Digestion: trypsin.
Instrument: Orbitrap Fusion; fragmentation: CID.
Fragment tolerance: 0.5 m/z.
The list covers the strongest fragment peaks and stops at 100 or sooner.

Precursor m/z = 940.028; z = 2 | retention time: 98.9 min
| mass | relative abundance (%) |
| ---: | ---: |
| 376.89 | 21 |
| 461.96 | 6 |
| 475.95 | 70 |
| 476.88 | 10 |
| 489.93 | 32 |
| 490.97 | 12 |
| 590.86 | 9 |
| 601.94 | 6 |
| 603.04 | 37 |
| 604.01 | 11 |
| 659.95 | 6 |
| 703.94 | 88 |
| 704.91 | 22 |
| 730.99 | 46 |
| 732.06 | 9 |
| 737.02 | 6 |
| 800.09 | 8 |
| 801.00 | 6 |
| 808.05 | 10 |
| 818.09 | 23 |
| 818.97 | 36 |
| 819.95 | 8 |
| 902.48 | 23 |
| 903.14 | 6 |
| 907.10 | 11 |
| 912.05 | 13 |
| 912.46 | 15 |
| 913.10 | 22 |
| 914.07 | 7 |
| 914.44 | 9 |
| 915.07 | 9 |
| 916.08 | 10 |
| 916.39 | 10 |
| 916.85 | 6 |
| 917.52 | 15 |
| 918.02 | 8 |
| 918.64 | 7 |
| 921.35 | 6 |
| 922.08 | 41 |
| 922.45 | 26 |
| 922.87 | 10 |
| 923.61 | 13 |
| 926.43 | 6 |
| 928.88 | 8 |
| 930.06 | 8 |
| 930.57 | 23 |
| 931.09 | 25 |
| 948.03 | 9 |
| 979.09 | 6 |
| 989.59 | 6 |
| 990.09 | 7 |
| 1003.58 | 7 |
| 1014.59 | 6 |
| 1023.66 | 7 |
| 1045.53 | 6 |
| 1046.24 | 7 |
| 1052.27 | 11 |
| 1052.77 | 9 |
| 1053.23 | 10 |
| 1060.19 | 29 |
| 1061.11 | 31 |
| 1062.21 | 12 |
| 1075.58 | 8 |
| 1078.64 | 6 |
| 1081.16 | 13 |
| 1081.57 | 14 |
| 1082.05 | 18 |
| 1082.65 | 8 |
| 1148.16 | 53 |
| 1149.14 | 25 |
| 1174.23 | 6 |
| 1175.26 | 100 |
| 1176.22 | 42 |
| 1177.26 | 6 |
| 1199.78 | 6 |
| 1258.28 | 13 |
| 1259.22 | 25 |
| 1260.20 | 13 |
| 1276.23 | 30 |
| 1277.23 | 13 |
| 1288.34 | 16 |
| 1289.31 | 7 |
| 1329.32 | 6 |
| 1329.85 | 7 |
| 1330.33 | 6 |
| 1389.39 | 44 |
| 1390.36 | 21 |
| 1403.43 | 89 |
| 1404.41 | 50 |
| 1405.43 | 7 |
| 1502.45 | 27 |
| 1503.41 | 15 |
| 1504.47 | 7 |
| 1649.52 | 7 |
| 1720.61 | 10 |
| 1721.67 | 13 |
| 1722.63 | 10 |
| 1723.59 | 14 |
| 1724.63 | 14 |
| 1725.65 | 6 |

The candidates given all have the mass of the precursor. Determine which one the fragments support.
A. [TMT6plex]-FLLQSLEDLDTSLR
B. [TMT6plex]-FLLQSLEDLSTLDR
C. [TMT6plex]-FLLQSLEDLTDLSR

Candidate A: [TMT6plex]-FLLQSLEDLDTSLR.

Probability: 99%
Peak assignments: b1+ = 376.89 | a2+ = 461.96 | y4+ = 475.95 | y4+ isotope = 476.88 | b2+ = 489.93 | b2+ isotope = 490.97 | y5+ = 590.86 | b3+ = 603.04 | b3+ isotope = 604.01 | y6+ = 703.94 | y6+ isotope = 704.91 | b4+ = 730.99 | b4+ isotope = 732.06 | b5-H2O+ = 800.09 | b5+ = 818.09 | y7+ = 818.97 | y7+ isotope = 819.95 | a6+ = 903.14 | b6-H2O+ = 913.10 | parent-H2O++ = 930.57 | y8+ = 948.03 | b7+ = 1060.19 | y9+ = 1061.11 | y9+ isotope = 1062.21 | y10+ = 1148.16 | y10+ isotope = 1149.14 | b8+ = 1175.26 | b8+ isotope = 1176.22 | y11-H2O+ = 1258.28 | y11-NH3+ = 1259.22 | y11-NH3+ isotope = 1260.20 | y11+ = 1276.23 | y11+ isotope = 1277.23 | b9+ = 1288.34 | b9+ isotope = 1289.31 | y12+ = 1389.39 | y12+ isotope = 1390.36 | b10+ = 1403.43 | b10+ isotope = 1404.41 | y13+ = 1502.45 | y13+ isotope = 1503.41 | b11+ = 1504.47